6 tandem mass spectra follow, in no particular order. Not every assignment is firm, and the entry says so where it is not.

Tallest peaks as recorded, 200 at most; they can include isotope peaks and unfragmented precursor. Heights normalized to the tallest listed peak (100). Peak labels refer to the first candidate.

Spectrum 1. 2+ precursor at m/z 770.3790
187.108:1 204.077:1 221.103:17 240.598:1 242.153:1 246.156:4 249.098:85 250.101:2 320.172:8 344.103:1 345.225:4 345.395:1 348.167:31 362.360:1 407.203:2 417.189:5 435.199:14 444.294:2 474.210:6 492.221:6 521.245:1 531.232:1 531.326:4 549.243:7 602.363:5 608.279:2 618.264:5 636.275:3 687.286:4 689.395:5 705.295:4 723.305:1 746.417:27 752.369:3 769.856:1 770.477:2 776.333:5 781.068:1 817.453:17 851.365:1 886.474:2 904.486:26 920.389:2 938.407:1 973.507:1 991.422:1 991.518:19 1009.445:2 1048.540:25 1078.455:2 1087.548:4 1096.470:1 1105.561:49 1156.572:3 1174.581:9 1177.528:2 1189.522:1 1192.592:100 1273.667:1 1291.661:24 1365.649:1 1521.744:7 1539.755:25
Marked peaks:
* 246.16 = y2 +AR
* 345.23 = y3 +V
* 444.29 = y4 +V
* 531.33 = y5 +S
* 602.36 = y6 +A
* 689.40 = y7 +S
* 746.42 = y8 +G
* 817.45 = y9 +A
* 904.49 = y10 +S
* 991.52 = y11 +S
* 1048.54 = y12 +G
* 1105.56 = y13 +G
* 1192.59 = y14 +S
* 1291.66 = y15 +V
* 249.10 = b2 +[Glu->pyro-Glu]-EH
* 348.17 = b3 +V
* 435.20 = b4 +S
* 492.22 = b5 +G
* 549.24 = b6 +G
* 636.28 = b7 +S
* 723.31 = b8 +S
* 851.37 = b10 +AG
* 1096.47 = b13 +SAS
* 1365.65 = b16 +VVA
* 886.47 = y10-H2O
* 973.51 = y11-H2O
* 1087.55 = y13-H2O
* 1174.58 = y14-H2O
* 417.19 = b4-H2O
* 474.21 = b5-H2O
* 531.23 = b6-H2O
* 618.26 = b7-H2O
* 705.30 = b8-H2O
* 776.33 = b9-H2O
* 920.39 = b11-H2O
* 991.42 = b12-H2O
* 1078.46 = b13-H2O
* 1177.53 = b14-H2O
* 221.10 = a2
* 320.17 = a3
* 407.20 = a4
* 521.25 = a6
* 608.28 = a7
* 1539.76 = parent
* 187.11 = VS internal
* 250.10 = b2 M+1
Best candidate: [Glu->pyro-Glu]-EHVSGGSSAGSASVVAR (0.75)

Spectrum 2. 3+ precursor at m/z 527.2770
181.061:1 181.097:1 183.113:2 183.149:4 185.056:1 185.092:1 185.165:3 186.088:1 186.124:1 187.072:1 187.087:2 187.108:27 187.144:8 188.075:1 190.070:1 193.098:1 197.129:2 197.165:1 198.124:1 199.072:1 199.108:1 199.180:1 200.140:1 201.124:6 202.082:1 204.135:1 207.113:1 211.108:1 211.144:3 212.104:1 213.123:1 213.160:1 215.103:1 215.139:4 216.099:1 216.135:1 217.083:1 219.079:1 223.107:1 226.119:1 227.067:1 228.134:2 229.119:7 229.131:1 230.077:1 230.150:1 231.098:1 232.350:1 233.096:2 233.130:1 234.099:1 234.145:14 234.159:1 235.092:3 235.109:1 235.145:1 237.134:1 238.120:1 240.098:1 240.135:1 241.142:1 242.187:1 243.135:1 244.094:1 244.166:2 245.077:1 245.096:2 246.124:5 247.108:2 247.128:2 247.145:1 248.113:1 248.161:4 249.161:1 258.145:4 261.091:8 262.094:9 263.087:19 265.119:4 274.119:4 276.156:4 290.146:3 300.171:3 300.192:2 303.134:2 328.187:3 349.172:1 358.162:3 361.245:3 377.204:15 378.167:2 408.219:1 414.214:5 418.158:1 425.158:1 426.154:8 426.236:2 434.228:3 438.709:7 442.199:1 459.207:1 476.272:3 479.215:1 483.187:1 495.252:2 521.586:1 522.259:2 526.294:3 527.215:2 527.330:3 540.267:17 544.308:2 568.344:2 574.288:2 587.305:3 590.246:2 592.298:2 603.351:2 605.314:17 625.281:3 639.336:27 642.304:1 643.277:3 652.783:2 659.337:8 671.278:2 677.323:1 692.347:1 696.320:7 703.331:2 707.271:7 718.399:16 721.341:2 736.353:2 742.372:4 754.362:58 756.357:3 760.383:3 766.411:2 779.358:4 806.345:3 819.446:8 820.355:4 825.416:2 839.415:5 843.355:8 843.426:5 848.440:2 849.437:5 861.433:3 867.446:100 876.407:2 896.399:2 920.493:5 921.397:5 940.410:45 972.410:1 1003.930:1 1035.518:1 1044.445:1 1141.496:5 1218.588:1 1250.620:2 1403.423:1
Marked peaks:
* 248.16 = y2 +TK
* 361.25 = y3 +L
* 476.27 = y4 +D
* 605.31 = y5 +E
* 718.40 = y6 +L
* 819.45 = y7 +T
* 920.49 = y8 +T
* 1035.52 = y9 +D
* 1250.62 = y11 +NT
* 242.19 = b2 +KI
* 544.31 = b5 +SNT
* 659.34 = b6 +D
* 760.38 = b7 +T
* 861.43 = b8 +T
* 1218.59 = b11 +LED
* 230.15 = y2-H2O
* 587.31 = y5-H2O
* 426.24 = b4-NH3
* 642.30 = b6-NH3
* 742.37 = b7-H2O
* 843.43 = b8-H2O
Best candidate: KISNTDTTLEDLTK as its M+1 isotope (0.90)
PTMs: none; Share of listed intensity explained: 13%; Bonds covered: 10 of 13; Taxon: Saccharomyces cerevisiae

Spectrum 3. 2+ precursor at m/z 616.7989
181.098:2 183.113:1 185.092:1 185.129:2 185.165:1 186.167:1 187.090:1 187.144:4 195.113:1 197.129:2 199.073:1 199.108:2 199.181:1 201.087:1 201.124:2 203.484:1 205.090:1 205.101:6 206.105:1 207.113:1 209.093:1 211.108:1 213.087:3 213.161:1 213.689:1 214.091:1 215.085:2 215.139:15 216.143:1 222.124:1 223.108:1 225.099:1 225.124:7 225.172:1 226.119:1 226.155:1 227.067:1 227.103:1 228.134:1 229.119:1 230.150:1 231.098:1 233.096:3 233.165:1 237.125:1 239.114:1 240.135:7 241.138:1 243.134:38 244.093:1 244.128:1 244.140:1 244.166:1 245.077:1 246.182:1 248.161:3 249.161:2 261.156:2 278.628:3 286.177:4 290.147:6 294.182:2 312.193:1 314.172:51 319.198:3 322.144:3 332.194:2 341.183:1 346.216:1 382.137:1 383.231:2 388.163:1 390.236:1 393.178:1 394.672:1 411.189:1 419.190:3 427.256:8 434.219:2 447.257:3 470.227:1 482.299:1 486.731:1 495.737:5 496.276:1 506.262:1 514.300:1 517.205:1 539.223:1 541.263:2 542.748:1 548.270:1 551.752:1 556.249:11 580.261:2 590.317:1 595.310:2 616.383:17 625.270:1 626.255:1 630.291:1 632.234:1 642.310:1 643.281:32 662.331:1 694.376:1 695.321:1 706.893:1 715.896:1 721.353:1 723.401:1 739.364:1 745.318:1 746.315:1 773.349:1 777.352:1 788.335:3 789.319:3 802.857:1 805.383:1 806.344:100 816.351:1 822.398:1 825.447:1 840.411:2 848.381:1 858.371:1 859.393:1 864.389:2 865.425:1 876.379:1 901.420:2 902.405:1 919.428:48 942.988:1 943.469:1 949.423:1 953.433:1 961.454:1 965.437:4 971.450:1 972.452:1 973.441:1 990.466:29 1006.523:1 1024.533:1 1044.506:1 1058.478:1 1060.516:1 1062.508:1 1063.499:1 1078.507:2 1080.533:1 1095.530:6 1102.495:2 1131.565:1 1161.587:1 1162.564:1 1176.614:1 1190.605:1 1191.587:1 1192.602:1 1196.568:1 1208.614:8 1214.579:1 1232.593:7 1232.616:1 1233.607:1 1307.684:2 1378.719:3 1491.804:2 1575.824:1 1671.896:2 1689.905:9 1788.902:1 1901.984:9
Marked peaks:
* 290.15 = y2 +DR
* 419.19 = y3 +E
* 556.25 = y4 +H
* 643.28 = y5 +S
* 322.14 = y5++
* 806.34 = y6 +Y
* 919.43 = y7 +I
* 990.47 = y8 +A
* 495.74 = y8++
* 243.13 = b2 +[Formyl]-TI
* 314.17 = b3 +A
* 427.26 = b4 +I
* 590.32 = b5 +Y
* 1058.48 = b9
* 539.22 = y4-NH3
* 625.27 = y5-H2O
* 626.26 = y5-NH3
* 788.34 = y6-H2O
* 789.32 = y6-NH3
* 394.67 = y6-H2O++
* 901.42 = y7-H2O
* 902.41 = y7-NH3
* 972.45 = y8-H2O
* 973.44 = y8-NH3
* 486.73 = y8-H2O++
* 225.12 = b2-H2O
* 215.14 = a2
* 286.18 = a3
* 1232.59 = parent
* 185.13 = IA internal
* 225.10 = SH internal
* 227.07 = ED-H2O internal
* 245.08 = ED internal
* 382.14 = HED internal
* 388.16 = YSH internal
* 517.21 = YSHE internal
* 216.14 = a2 M+1
* 244.14 = b2 M+1
* 1233.61 = parent M+1
Best candidate: [Formyl]-TIAIYSHEDR (0.85)
PTMs: formylation on the N-terminus; Share of listed intensity explained: 66%; Bonds covered: 8 of 9; Taxon: Saccharomyces cerevisiae

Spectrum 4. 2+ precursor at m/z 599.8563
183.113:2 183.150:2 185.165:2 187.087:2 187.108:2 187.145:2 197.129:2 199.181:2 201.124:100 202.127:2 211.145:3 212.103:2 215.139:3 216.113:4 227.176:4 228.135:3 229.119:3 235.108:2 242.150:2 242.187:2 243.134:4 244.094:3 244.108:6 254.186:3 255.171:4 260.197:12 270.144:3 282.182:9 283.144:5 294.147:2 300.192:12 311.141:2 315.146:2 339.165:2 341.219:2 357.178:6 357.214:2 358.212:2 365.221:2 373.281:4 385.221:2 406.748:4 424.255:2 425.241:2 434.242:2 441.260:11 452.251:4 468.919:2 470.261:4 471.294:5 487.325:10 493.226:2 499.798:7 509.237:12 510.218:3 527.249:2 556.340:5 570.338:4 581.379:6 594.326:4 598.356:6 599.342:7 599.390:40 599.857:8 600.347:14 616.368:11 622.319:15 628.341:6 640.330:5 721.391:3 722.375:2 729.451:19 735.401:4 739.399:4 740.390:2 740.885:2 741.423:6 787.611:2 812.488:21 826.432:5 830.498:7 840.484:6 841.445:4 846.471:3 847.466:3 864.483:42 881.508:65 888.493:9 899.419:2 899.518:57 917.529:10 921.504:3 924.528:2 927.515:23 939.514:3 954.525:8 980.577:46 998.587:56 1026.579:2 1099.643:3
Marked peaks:
* 260.20 = y2 +LK
* 373.28 = y3 +I
* 487.33 = y4 +N
* 616.37 = y5 +E
* 729.45 = y6 +L
* 812.49 = y7 +T[Dehydrated]
* 406.75 = y7++
* 899.52 = y8 +S
* 998.59 = y9 +V
* 499.80 = y9++
* 556.34 = y10++ +L
* 201.12 = b2 +SL
* 300.19 = b3 +V
* 470.26 = b5 +ST[Dehydrated]
* 826.43 = b8 +LEN
* 939.51 = b9 +I
* 242.19 = y2-H2O
* 881.51 = y8-H2O
* 441.26 = y8-H2O++
* 980.58 = y9-H2O
* 183.11 = b2-H2O
* 282.18 = b3-H2O
* 452.25 = b5-H2O
* 921.50 = b9-H2O
* 599.86 = parent++
* 187.11 = VS internal
* 197.13 = T[Dehydrated]L internal
* 199.18 = IL-CO internal
* 215.14 = LE-CO internal
* 227.18 = IL internal
* 228.14 = NI internal
* 243.13 = LE internal
* 244.09 = EN internal
* 270.14 = VST[Dehydrated] internal
* 339.17 = LEN-H2O internal
* 341.22 = NIL internal
* 357.18 = LEN internal
* 202.13 = b2 M+1
Best candidate: SLVST[Dehydrated]LENILK (0.80); alternatively SLVS[Dehydrated]TLENILK (0.10)
Taxon: Saccharomyces cerevisiae

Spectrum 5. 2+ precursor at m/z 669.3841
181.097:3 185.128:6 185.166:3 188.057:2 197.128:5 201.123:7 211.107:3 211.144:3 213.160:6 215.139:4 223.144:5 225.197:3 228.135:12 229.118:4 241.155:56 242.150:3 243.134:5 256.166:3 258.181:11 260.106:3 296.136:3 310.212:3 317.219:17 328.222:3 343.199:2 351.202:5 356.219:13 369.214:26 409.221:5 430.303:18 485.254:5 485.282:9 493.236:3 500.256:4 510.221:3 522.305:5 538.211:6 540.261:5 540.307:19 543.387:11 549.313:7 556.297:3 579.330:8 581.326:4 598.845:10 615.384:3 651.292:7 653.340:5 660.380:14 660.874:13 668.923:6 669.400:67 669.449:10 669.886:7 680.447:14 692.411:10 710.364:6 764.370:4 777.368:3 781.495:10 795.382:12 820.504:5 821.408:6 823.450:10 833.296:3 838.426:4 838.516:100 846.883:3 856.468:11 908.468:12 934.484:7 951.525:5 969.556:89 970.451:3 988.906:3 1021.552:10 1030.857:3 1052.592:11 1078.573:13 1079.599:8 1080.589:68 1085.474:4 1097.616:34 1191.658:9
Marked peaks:
* 317.22 = y3 +GIK
* 430.30 = y4 +L
* 543.39 = y5 +I
* 680.45 = y6 +H
* 781.50 = y7 +T
* 838.52 = y8 +G
* 969.56 = y9 +M
* 485.28 = y9++
* 1097.62 = y10 +Q
* 549.31 = y10++
* 598.85 = y11++ +V
* 241.16 = b2 +[Formyl]-IV
* 369.21 = b3 +Q
* 500.26 = b4 +M
* 795.38 = b7 +GTH
* 908.47 = b8 +I
* 1021.55 = b9 +L
* 1078.57 = b10 +G
* 1191.66 = b11 +I
* 820.50 = y8-H2O
* 1079.60 = y10-H2O
* 1080.59 = y10-NH3
* 540.31 = y10-H2O++
* 223.14 = b2-H2O
* 351.20 = b3-H2O
* 777.37 = b7-H2O
* 213.16 = a2
* 660.38 = parent-H2O++
* 228.14 = VQ internal
* 260.11 = QM internal
* 296.14 = GTH internal
* 409.22 = GTHI internal
Best candidate: [Formyl]-IVQMGTHILGIK (0.70)

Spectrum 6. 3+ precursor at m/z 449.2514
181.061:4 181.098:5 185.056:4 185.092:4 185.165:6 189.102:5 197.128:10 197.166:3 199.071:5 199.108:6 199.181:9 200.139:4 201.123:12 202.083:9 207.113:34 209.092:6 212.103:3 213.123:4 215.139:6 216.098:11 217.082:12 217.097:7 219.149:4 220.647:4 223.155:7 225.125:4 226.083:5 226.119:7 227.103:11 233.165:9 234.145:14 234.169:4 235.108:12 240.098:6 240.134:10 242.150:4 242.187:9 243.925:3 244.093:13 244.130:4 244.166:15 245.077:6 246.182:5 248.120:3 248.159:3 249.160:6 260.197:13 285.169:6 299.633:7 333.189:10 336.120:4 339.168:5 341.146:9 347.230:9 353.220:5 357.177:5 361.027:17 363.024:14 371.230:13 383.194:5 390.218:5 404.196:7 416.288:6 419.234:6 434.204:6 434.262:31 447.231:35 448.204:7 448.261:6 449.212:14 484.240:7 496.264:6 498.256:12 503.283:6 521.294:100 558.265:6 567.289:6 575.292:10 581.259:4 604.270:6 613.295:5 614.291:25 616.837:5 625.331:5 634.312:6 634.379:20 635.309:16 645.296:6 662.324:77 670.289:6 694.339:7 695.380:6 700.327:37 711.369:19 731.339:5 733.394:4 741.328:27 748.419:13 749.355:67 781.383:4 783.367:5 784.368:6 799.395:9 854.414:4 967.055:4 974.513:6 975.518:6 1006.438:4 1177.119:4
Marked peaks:
* 260.20 = y2 +LK
* 347.23 = y3 +S
* 434.26 = y4 +S
* 521.29 = y5 +S
* 634.38 = y6 +L
* 748.42 = y7 +N
* 974.51 = y9 +PE
* 242.19 = b2 +LK
* 371.23 = b3 +E
* 711.37 = b6 +PEN
* 503.28 = y5-H2O
* 353.22 = b3-H2O
* 694.34 = b6-NH3
* 339.17 = ENL-H2O internal
* 341.15 = PEN internal
* 357.18 = ENL internal
* 484.24 = KEPE internal
* 975.52 = y9 M+1
Best candidate: LKEPENLSSSLK as its M+1 isotope (0.99)
PTMs: none; Share of listed intensity explained: 25%; Bonds covered: 8 of 11; Taxon: Saccharomyces cerevisiae

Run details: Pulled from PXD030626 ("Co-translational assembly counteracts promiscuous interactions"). Origin (species): Saccharomyces cerevisiae. The study asks whether structural motifs in yeast nucleoporins drive co-translational assembly of nuclear pore subcomplexes. Quantitative mass spectrometry of StrepII-tagged Nsp1 pull-downs compared complex composition between Nup57 wild-type and Nup57 mutant strains (alpha-beta domain deletion and CCS1 chimeras with Nup82). Peptides were produced with trypsin as the protease. Run on Orbitrap Fusion Lumos. These are deconvoluted peaks, so an ion of higher charge, the precursor included, can appear at its 1+ m/z.